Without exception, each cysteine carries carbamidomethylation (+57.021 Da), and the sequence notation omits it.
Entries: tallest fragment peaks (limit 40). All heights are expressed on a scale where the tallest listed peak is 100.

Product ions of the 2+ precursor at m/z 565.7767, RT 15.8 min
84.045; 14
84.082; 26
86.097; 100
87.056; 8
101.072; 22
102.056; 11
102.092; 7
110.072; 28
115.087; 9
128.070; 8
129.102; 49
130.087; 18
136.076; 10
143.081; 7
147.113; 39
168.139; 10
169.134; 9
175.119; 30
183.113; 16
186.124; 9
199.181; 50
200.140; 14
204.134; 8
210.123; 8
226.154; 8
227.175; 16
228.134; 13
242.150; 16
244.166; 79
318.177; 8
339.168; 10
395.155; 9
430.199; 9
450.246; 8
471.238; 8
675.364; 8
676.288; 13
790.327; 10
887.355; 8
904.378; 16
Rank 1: ILNNGGDENGK - 99%
Modified residues: none
Formula: C45H75N15O19
Monoisotopic mass: 1129.5364 Da
Mass error: +2.2 ppm
Intensity explained: 54%
Bonds covered: 6 of 10
Observed mass: 1129.539 Da
Labelled peaks:
84.045	imm. E-H2O
84.082	imm. K-NH3
86.097	imm. L/I
87.056	imm. N
102.056	imm. E
129.102	y1-H2O+
130.087	y1-NH3+
147.113	y1+
186.124	y2-H2O+
199.181	a2+
204.134	y2+
227.175	b2+
318.177	y3+
676.288	y7+
790.327	y8+
887.355	y9-NH3+
904.378	y9+

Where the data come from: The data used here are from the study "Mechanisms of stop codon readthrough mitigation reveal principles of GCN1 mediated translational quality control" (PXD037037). The study covers Caenorhabditis elegans and Homo sapiens. The proteins were cleaved with trypsin. The peptide ions were fragmented by HCD; the mass spectrometer was Q Exactive HF.